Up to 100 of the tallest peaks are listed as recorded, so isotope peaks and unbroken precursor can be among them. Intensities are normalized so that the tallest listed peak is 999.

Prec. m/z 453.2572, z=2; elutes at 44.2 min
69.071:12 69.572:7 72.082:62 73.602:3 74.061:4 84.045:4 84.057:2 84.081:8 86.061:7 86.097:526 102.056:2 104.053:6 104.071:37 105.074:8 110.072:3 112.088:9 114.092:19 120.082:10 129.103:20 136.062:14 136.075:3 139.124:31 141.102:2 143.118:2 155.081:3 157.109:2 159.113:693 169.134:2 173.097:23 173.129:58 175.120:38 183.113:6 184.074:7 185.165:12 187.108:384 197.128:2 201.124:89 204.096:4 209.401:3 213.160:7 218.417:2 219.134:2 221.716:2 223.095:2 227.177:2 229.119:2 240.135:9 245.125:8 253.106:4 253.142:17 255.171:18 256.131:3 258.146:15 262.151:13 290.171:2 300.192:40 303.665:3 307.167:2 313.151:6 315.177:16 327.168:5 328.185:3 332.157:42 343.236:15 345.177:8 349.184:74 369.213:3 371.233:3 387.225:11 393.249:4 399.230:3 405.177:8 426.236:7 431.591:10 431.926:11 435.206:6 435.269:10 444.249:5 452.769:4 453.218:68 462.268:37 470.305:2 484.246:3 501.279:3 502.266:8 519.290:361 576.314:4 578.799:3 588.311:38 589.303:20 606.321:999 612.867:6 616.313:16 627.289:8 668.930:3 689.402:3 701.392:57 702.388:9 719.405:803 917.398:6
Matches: {"SVISGISSR": "secure, 99%"}
PTMs: none
Chemical formula: C37H68N12O14
Error: +2.3 ppm
Explained intensity: 89%
Bonds covered: 7 of 8
Source protein: Cohesin subunit SA-2 (STAG2, Q8N3U4)
Position in protein: 1058-1066
Order not shown by the fragments: S1-V2
Fragment annotation:
72.082,imm V
86.097,imm L/I
112.088,imm R-17
157.109,y1-18
159.113,a2
173.129,int IS-28
175.120,y1
183.113,int IS-18
185.165,int VI-28
187.108,b2
201.124,int IS
213.160,int VI
240.135,int ISG-18
245.125,y2-17
258.146,int ISG
262.151,y2
300.192,b3
303.665,y6^2
332.157,y3-17
345.177,int SGIS
349.184,y3
369.213,b4-18
387.225,b4
426.236,b5-18
444.249,b5
462.268,y4
501.279,y5-18
502.266,y5-17
519.290,y5
588.311,y6-18
606.321,y6
701.392,y7-18
719.405,y7

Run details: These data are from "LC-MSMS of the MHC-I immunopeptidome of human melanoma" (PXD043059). Taxonomy: Homo sapiens. Conditions of this sample: extract: MHC class I immunoprecipitated peptides. Was there a digestion step? No, the peptides were measured without protease treatment. The instrument in this experiment was orbitrap.